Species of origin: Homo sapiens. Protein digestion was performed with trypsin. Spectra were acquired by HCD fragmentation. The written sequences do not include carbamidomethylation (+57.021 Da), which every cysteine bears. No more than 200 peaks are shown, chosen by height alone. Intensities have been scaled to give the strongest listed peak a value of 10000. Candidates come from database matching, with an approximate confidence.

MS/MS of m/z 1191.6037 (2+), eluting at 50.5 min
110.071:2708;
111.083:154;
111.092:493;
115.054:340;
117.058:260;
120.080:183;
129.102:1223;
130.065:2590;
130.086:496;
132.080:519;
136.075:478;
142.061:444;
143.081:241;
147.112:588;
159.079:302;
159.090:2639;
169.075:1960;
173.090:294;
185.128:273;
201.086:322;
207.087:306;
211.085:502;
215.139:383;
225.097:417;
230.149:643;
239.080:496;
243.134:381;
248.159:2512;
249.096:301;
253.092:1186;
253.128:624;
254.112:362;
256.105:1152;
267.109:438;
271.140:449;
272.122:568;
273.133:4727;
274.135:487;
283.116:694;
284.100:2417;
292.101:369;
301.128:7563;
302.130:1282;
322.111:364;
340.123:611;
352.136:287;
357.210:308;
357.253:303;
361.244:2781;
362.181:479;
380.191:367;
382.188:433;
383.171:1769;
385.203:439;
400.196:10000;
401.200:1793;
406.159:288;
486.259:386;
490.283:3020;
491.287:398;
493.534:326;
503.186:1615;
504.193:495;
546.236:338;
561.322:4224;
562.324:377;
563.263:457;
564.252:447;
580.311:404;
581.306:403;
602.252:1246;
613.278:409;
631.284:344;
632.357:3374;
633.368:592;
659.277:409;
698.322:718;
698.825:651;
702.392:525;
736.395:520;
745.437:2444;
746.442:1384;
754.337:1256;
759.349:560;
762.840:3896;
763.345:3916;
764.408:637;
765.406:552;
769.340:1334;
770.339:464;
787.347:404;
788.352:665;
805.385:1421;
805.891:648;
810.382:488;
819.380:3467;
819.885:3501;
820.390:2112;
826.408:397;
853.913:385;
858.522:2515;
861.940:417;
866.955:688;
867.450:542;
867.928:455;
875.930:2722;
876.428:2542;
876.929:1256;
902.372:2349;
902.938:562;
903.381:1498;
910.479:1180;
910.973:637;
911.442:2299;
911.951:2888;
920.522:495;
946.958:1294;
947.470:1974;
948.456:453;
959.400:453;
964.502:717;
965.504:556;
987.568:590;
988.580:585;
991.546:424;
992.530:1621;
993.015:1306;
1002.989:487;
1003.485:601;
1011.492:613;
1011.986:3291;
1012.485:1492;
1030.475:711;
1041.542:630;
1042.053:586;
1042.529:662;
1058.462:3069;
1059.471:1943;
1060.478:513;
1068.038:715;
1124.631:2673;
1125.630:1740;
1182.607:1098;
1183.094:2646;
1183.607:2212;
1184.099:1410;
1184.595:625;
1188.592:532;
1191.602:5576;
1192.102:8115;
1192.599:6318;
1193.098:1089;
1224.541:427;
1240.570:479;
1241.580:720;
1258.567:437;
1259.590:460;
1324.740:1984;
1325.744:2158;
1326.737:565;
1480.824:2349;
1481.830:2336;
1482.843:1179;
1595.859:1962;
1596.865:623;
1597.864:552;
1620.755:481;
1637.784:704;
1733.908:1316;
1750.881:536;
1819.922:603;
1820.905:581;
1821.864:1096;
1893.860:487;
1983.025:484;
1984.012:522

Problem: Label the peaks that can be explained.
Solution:
110.071	imm(H)
129.102	y1-H2O+
130.086	y1-NH3+
136.075	imm(Y)
143.081	int. AA
147.112	y1+
159.090	imm(W)
173.090	int. AE-CO
185.128	int. LA
201.086	int. AE
207.087	int. SH-H2O
215.139	int. LT
225.097	int. SH
230.149	y2-H2O+
243.134	int. EL
248.159	y2+
249.096	int. HE-H2O
253.092	int. HD
267.109	int. HE
272.122	int. DGV
273.133	a2+
274.135	a2+ iso1
283.116	b2-H2O+
284.100	b2-NH3+
301.128	b2+
302.130	b2+ iso1
322.111	int. SHD-H2O
340.123	int. SHD
357.210	int. GVSL
361.244	y3+
362.181	int. LHE-H2O
380.191	int. LHE
382.188	b3-H2O+
383.171	b3-NH3+
400.196	b3+
401.200	b3+ iso1
490.283	y4+
491.287	y4+ iso1
503.186	int. YSHD
504.193	int. YSHD iso1
546.236	b4-NH3+
561.322	y5+
562.324	y5+ iso1
563.263	b4+
564.252	b10-H2O++
632.357	y6+
698.322	b12++
698.825	b12++ iso1
745.437	y7+
746.442	y7+ iso1
754.337	b13-NH3++
759.349	a6+
762.840	b13++
763.345	b13++ iso1
769.340	b6-H2O+
770.339	b6-H2O+ iso1
787.347	b6+
810.382	b14-H2O++
819.380	b14++
819.885	b14++ iso1
820.390	b14++ iso2
858.522	y8+
866.955	y16++
867.450	y16++ iso1
875.930	b15++
876.428	b15++ iso1
876.929	b15++ iso2
902.372	b7+
902.938	b16-NH3++
903.381	b7+ iso1
910.479	y17++
910.973	y17++ iso1
911.442	b16++
911.951	b16++ iso1
946.958	b17++
959.400	b8+
987.568	y9+
988.580	y9+ iso1
1002.989	b18-NH3++
1003.485	b18-NH3++ iso1
1011.492	b18++
1030.475	a9+
1041.542	y19++
1058.462	b9+
1059.471	b9+ iso1
1060.478	b9+ iso2
1068.038	b19++
1124.631	y10+
1125.630	y10+ iso1
1182.607	parent-H2O++
1183.094	parent-NH3++
1191.602	parent++
1192.102	parent++ iso1
1192.599	parent++ iso2
1193.098	parent++ iso3
1240.570	b11-H2O+
1241.580	b11-NH3+
1258.567	b11+
1324.740	y12+
1325.744	y12+ iso1
1326.737	y12+ iso2
1480.824	y14+
1481.830	y14+ iso1
1482.843	y14+ iso2
1595.859	y15+
1596.865	y15+ iso1
1597.864	y15+ iso2
1620.755	b14-NH3+
1637.784	b14+
1750.881	b15+
1819.922	y17+
1821.864	b16+
1983.025	y18+

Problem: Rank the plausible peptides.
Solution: {"NWVYSHDGVSLHELLAAELTK": "99%"}

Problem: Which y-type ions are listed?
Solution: y1, y2, y3, y4, y5, y6, y7, y8, y9, y10, y12, y14, y15, y16, y17, y18 and y19.

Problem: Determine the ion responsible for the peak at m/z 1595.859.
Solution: It is y15+ at m/z 1595.859: the last 15 residues (DGVSLHELLAAELTK), charge 1+.